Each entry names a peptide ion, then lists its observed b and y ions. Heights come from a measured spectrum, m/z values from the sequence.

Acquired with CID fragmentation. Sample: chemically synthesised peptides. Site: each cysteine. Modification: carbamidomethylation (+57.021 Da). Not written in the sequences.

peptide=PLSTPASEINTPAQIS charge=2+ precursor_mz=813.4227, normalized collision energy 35
m/z = 298.176 | abundance = 7 | assignment = b3
m/z = 399.224 | abundance = 15 | assignment = b4
m/z = 515.282 | abundance = 96 | assignment = y5
m/z = 567.314 | abundance = 11 | assignment = b6
m/z = 616.330 | abundance = 44 | assignment = y6
m/z = 654.346 | abundance = 7 | assignment = b7
m/z = 730.373 | abundance = 41 | assignment = y7
m/z = 783.388 | abundance = 48 | assignment = b8
m/z = 843.457 | abundance = 41 | assignment = y8
m/z = 896.472 | abundance = 48 | assignment = b9
m/z = 972.500 | abundance = 11 | assignment = y9
m/z = 1010.515 | abundance = 48 | assignment = b10
m/z = 1059.532 | abundance = 7 | assignment = y10
m/z = 1111.563 | abundance = 100 | assignment = b11
m/z = 1227.622 | abundance = 19 | assignment = y12
m/z = 1279.653 | abundance = 7 | assignment = b13
m/z = 1328.669 | abundance = 4 | assignment = y13
m/z = 1407.711 | abundance = 19 | assignment = b14

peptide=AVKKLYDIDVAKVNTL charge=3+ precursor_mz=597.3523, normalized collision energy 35
m/z = 233.150 | abundance = 7 | assignment = y2
m/z = 409.742 | abundance = 14 | assignment = b7(2+)
m/z = 427.303 | abundance = 3 | assignment = b4
m/z = 446.261 | abundance = 10 | assignment = y4
m/z = 466.284 | abundance = 31 | assignment = b8(2+)
m/z = 486.790 | abundance = 7 | assignment = y9(2+)
m/z = 523.798 | abundance = 100 | assignment = b9(2+)
m/z = 540.387 | abundance = 21 | assignment = b5
m/z = 544.303 | abundance = 21 | assignment = y10(2+)
m/z = 573.332 | abundance = 52 | assignment = b10(2+)
m/z = 574.356 | abundance = 24 | assignment = y5
m/z = 645.393 | abundance = 62 | assignment = y6
m/z = 672.898 | abundance = 7 | assignment = b12(2+)
m/z = 703.450 | abundance = 10 | assignment = b6
m/z = 722.432 | abundance = 14 | assignment = b13(2+)
m/z = 744.461 | abundance = 34 | assignment = y7
m/z = 746.424 | abundance = 14 | assignment = y13(2+)
m/z = 779.454 | abundance = 38 | assignment = b14(2+)
m/z = 810.472 | abundance = 34 | assignment = y14(2+)
m/z = 818.477 | abundance = 10 | assignment = b7
m/z = 829.977 | abundance = 41 | assignment = b15(2+)
m/z = 859.488 | abundance = 41 | assignment = y8
m/z = 931.561 | abundance = 10 | assignment = b8
m/z = 972.572 | abundance = 7 | assignment = y9
m/z = 1046.588 | abundance = 7 | assignment = b9

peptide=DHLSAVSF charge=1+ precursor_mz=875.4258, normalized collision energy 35
m/z = 253.118 | abundance = 3 | assignment = y2
m/z = 366.177 | abundance = 14 | assignment = b3
m/z = 453.209 | abundance = 5 | assignment = b4
m/z = 510.256 | abundance = 2 | assignment = y5
m/z = 524.246 | abundance = 18 | assignment = b5
m/z = 623.340 | abundance = 100 | assignment = y6
m/z = 710.347 | abundance = 33 | assignment = b7
m/z = 760.399 | abundance = 5 | assignment = y7

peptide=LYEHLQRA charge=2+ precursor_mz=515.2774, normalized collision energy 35
m/z = 246.156 | abundance = 10 | assignment = y2
m/z = 277.155 | abundance = 23 | assignment = b2
m/z = 312.682 | abundance = 25 | assignment = y5(2+)
m/z = 328.674 | abundance = 2 | assignment = b5(2+)
m/z = 374.215 | abundance = 44 | assignment = y3
m/z = 377.204 | abundance = 32 | assignment = y6(2+)
m/z = 392.703 | abundance = 4 | assignment = b6(2+)
m/z = 406.197 | abundance = 7 | assignment = b3
m/z = 458.735 | abundance = 52 | assignment = y7(2+)
m/z = 470.754 | abundance = 100 | assignment = b7(2+)
m/z = 487.299 | abundance = 49 | assignment = y4
m/z = 543.256 | abundance = 12 | assignment = b4
m/z = 624.358 | abundance = 48 | assignment = y5
m/z = 656.340 | abundance = 19 | assignment = b5
m/z = 753.400 | abundance = 56 | assignment = y6
m/z = 784.399 | abundance = 6 | assignment = b6
m/z = 916.464 | abundance = 4 | assignment = y7
m/z = 940.500 | abundance = 1 | assignment = b7

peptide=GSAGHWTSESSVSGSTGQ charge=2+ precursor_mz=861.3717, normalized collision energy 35
m/z = 305.146 | abundance = 7 | assignment = y3
m/z = 392.178 | abundance = 5 | assignment = y4
m/z = 410.178 | abundance = 3 | assignment = b5
m/z = 449.199 | abundance = 12 | assignment = y5
m/z = 500.710 | abundance = 5 | assignment = b10(2+)
m/z = 536.231 | abundance = 52 | assignment = y6
m/z = 593.760 | abundance = 2 | assignment = b12(2+)
m/z = 596.258 | abundance = 9 | assignment = b6
m/z = 635.299 | abundance = 12 | assignment = y7
m/z = 637.276 | abundance = 3 | assignment = b13(2+)
m/z = 665.787 | abundance = 4 | assignment = b14(2+)
m/z = 697.305 | abundance = 19 | assignment = b7
m/z = 709.303 | abundance = 4 | assignment = b15(2+)
m/z = 722.332 | abundance = 13 | assignment = y8
m/z = 725.316 | abundance = 2 | assignment = y14(2+)
m/z = 753.826 | abundance = 10 | assignment = y15(2+)
m/z = 759.826 | abundance = 11 | assignment = b16(2+)
m/z = 784.337 | abundance = 10 | assignment = b8
m/z = 788.337 | abundance = 27 | assignment = b17(2+)
m/z = 789.345 | abundance = 15 | assignment = y16(2+)
m/z = 809.364 | abundance = 20 | assignment = y9
m/z = 832.861 | abundance = 2 | assignment = y17(2+)
m/z = 913.380 | abundance = 25 | assignment = b9
m/z = 938.406 | abundance = 5 | assignment = y10
m/z = 1000.412 | abundance = 20 | assignment = b10
m/z = 1025.438 | abundance = 14 | assignment = y11
m/z = 1087.444 | abundance = 13 | assignment = b11
m/z = 1126.486 | abundance = 6 | assignment = y12
m/z = 1186.512 | abundance = 100 | assignment = b12
m/z = 1273.544 | abundance = 41 | assignment = b13
m/z = 1312.565 | abundance = 9 | assignment = y13
m/z = 1330.566 | abundance = 16 | assignment = b14
m/z = 1417.598 | abundance = 21 | assignment = b15
m/z = 1518.646 | abundance = 6 | assignment = b16
m/z = 1575.667 | abundance = 7 | assignment = b17

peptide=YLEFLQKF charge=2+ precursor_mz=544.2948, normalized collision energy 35
m/z = 166.086 | abundance = 15 | assignment = y1
m/z = 268.166 | abundance = 1 | assignment = y4(2+)
m/z = 277.155 | abundance = 12 | assignment = b2
m/z = 294.181 | abundance = 9 | assignment = y2
m/z = 406.197 | abundance = 6 | assignment = b3
m/z = 422.240 | abundance = 4 | assignment = y3
m/z = 461.755 | abundance = 100 | assignment = b7(2+)
m/z = 462.763 | abundance = 24 | assignment = y7(2+)
m/z = 535.324 | abundance = 90 | assignment = y4
m/z = 553.266 | abundance = 2 | assignment = b4
m/z = 666.350 | abundance = 6 | assignment = b5
m/z = 682.392 | abundance = 9 | assignment = y5
m/z = 794.408 | abundance = 13 | assignment = b6
m/z = 811.435 | abundance = 31 | assignment = y6
m/z = 922.503 | abundance = 18 | assignment = b7
m/z = 924.519 | abundance = 2 | assignment = y7

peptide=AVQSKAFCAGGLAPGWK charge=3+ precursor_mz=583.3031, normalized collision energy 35
m/z = 171.113 | abundance = 2 | assignment = b2
m/z = 244.137 | abundance = 1 | assignment = y4(2+)
m/z = 299.171 | abundance = 6 | assignment = b3
m/z = 364.708 | abundance = 2 | assignment = y7(2+)
m/z = 386.203 | abundance = 3 | assignment = b4
m/z = 390.214 | abundance = 1 | assignment = y3
m/z = 393.219 | abundance = 4 | assignment = y8(2+)
m/z = 428.737 | abundance = 7 | assignment = y9(2+)
m/z = 446.721 | abundance = 8 | assignment = b8(2+)
m/z = 482.239 | abundance = 11 | assignment = b9(2+)
m/z = 487.266 | abundance = 35 | assignment = y4
m/z = 508.753 | abundance = 14 | assignment = y10(2+)
m/z = 510.750 | abundance = 20 | assignment = b10(2+)
m/z = 514.298 | abundance = 5 | assignment = b5
m/z = 539.261 | abundance = 16 | assignment = b11(2+)
m/z = 558.303 | abundance = 46 | assignment = y5
m/z = 595.803 | abundance = 24 | assignment = b12(2+)
m/z = 617.805 | abundance = 5 | assignment = y12(2+)
m/z = 631.322 | abundance = 27 | assignment = b13(2+)
m/z = 671.388 | abundance = 11 | assignment = y6
m/z = 679.848 | abundance = 1 | assignment = b14(2+)
m/z = 681.853 | abundance = 6 | assignment = y13(2+)
m/z = 725.369 | abundance = 37 | assignment = y14(2+)
m/z = 728.409 | abundance = 25 | assignment = y7
m/z = 732.404 | abundance = 8 | assignment = b7
m/z = 785.430 | abundance = 30 | assignment = y8
m/z = 789.398 | abundance = 100 | assignment = y15(2+)
m/z = 801.398 | abundance = 12 | assignment = b16(2+)
m/z = 856.468 | abundance = 13 | assignment = y9
m/z = 892.435 | abundance = 6 | assignment = b8
m/z = 963.472 | abundance = 3 | assignment = b9
m/z = 1020.493 | abundance = 2 | assignment = b10
m/z = 1077.515 | abundance = 5 | assignment = b11

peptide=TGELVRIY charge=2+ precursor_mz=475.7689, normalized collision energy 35
m/z = 159.076 | abundance = 16 | assignment = b2
m/z = 182.081 | abundance = 35 | assignment = y1
m/z = 288.119 | abundance = 47 | assignment = b3
m/z = 295.165 | abundance = 22 | assignment = y2
m/z = 328.690 | abundance = 6 | assignment = b6(2+)
m/z = 385.232 | abundance = 13 | assignment = b7(2+)
m/z = 396.734 | abundance = 5 | assignment = y6(2+)
m/z = 401.203 | abundance = 48 | assignment = b4
m/z = 425.245 | abundance = 2 | assignment = y7(2+)
m/z = 451.266 | abundance = 78 | assignment = y3
m/z = 500.271 | abundance = 29 | assignment = b5
m/z = 550.335 | abundance = 100 | assignment = y4
m/z = 656.373 | abundance = 31 | assignment = b6
m/z = 663.419 | abundance = 78 | assignment = y5
m/z = 769.457 | abundance = 59 | assignment = b7
m/z = 792.461 | abundance = 22 | assignment = y6
m/z = 849.483 | abundance = 6 | assignment = y7

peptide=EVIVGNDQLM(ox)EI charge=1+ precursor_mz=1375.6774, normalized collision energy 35
m/z = 408.180 | abundance = 3 | assignment = y3
m/z = 521.264 | abundance = 5 | assignment = y4
m/z = 612.335 | abundance = 2 | assignment = b6
m/z = 649.323 | abundance = 8 | assignment = y5
m/z = 727.362 | abundance = 5 | assignment = b7
m/z = 764.349 | abundance = 13 | assignment = y6
m/z = 855.421 | abundance = 14 | assignment = b8
m/z = 878.392 | abundance = 8 | assignment = y7
m/z = 935.414 | abundance = 74 | assignment = y8
m/z = 968.505 | abundance = 36 | assignment = b9
m/z = 1034.482 | abundance = 100 | assignment = y9
m/z = 1115.540 | abundance = 33 | assignment = b10
m/z = 1147.566 | abundance = 68 | assignment = y10
m/z = 1244.583 | abundance = 80 | assignment = b11

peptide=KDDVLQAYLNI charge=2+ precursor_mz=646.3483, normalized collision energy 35
m/z = 244.129 | abundance = 2 | assignment = b2
m/z = 246.145 | abundance = 15 | assignment = y2
m/z = 359.229 | abundance = 15 | assignment = y3
m/z = 458.225 | abundance = 13 | assignment = b4
m/z = 467.237 | abundance = 2 | assignment = b8(2+)
m/z = 522.292 | abundance = 22 | assignment = y4
m/z = 523.779 | abundance = 4 | assignment = b9(2+)
m/z = 571.309 | abundance = 36 | assignment = b5
m/z = 580.801 | abundance = 100 | assignment = b10(2+)
m/z = 593.329 | abundance = 32 | assignment = y5
m/z = 699.367 | abundance = 36 | assignment = b6
m/z = 721.388 | abundance = 18 | assignment = y6
m/z = 770.404 | abundance = 37 | assignment = b7
m/z = 834.472 | abundance = 14 | assignment = y7
m/z = 933.540 | abundance = 42 | assignment = y8
m/z = 1046.552 | abundance = 48 | assignment = b9
m/z = 1048.567 | abundance = 8 | assignment = y9
m/z = 1160.595 | abundance = 8 | assignment = b10

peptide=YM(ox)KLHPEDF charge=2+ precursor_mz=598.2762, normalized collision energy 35
m/z = 281.113 | abundance = 3 | assignment = y2
m/z = 311.106 | abundance = 6 | assignment = b2
m/z = 379.179 | abundance = 2 | assignment = y6(2+)
m/z = 439.201 | abundance = 4 | assignment = b3
m/z = 443.227 | abundance = 1 | assignment = y7(2+)
m/z = 458.223 | abundance = 11 | assignment = b7(2+)
m/z = 507.209 | abundance = 84 | assignment = y4
m/z = 515.737 | abundance = 100 | assignment = b8(2+)
m/z = 516.745 | abundance = 29 | assignment = y8(2+)
m/z = 552.285 | abundance = 9 | assignment = b4
m/z = 644.267 | abundance = 9 | assignment = y5
m/z = 689.344 | abundance = 61 | assignment = b5
m/z = 757.352 | abundance = 5 | assignment = y6
m/z = 786.397 | abundance = 1 | assignment = b6
m/z = 885.446 | abundance = 17 | assignment = y7
m/z = 915.439 | abundance = 4 | assignment = b7
m/z = 1030.466 | abundance = 2 | assignment = b8

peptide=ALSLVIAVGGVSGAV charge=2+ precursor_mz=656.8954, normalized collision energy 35
m/z = 246.145 | abundance = 3 | assignment = y3
m/z = 272.160 | abundance = 3 | assignment = b3
m/z = 333.177 | abundance = 7 | assignment = y4
m/z = 385.245 | abundance = 8 | assignment = b4
m/z = 432.245 | abundance = 2 | assignment = y5
m/z = 484.313 | abundance = 45 | assignment = b5
m/z = 489.267 | abundance = 10 | assignment = y6
m/z = 546.288 | abundance = 100 | assignment = y7
m/z = 597.397 | abundance = 90 | assignment = b6
m/z = 645.357 | abundance = 27 | assignment = y8
m/z = 668.434 | abundance = 14 | assignment = b7
m/z = 716.394 | abundance = 69 | assignment = y9
m/z = 767.503 | abundance = 85 | assignment = b8
m/z = 824.524 | abundance = 9 | assignment = b9
m/z = 829.478 | abundance = 70 | assignment = y10
m/z = 881.545 | abundance = 6 | assignment = b10
m/z = 928.546 | abundance = 6 | assignment = y11
m/z = 980.614 | abundance = 9 | assignment = b11
m/z = 1041.630 | abundance = 2 | assignment = y12
m/z = 1067.646 | abundance = 9 | assignment = b12
m/z = 1124.667 | abundance = 5 | assignment = b13
m/z = 1195.704 | abundance = 10 | assignment = b14

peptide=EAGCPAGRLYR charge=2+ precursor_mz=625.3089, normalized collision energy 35
m/z = 175.119 | abundance = 2 | assignment = y1
m/z = 201.087 | abundance = 4 | assignment = b2
m/z = 258.108 | abundance = 1 | assignment = b3
m/z = 332.698 | abundance = 1 | assignment = y5(2+)
m/z = 338.182 | abundance = 2 | assignment = y2
m/z = 400.179 | abundance = 9 | assignment = b8(2+)
m/z = 416.743 | abundance = 15 | assignment = y7(2+)
m/z = 418.139 | abundance = 5 | assignment = b4
m/z = 451.266 | abundance = 9 | assignment = y3
m/z = 515.192 | abundance = 5 | assignment = b5
m/z = 525.269 | abundance = 22 | assignment = y9(2+)
m/z = 538.253 | abundance = 4 | assignment = b10(2+)
m/z = 560.788 | abundance = 100 | assignment = y10(2+)
m/z = 586.229 | abundance = 10 | assignment = b6
m/z = 607.367 | abundance = 62 | assignment = y4
m/z = 643.250 | abundance = 2 | assignment = b7
m/z = 664.389 | abundance = 4 | assignment = y5
m/z = 735.426 | abundance = 3 | assignment = y6
m/z = 799.352 | abundance = 9 | assignment = b8
m/z = 832.479 | abundance = 14 | assignment = y7
m/z = 912.436 | abundance = 4 | assignment = b9
m/z = 992.509 | abundance = 6 | assignment = y8
m/z = 1075.499 | abundance = 32 | assignment = b10
m/z = 1120.568 | abundance = 7 | assignment = y10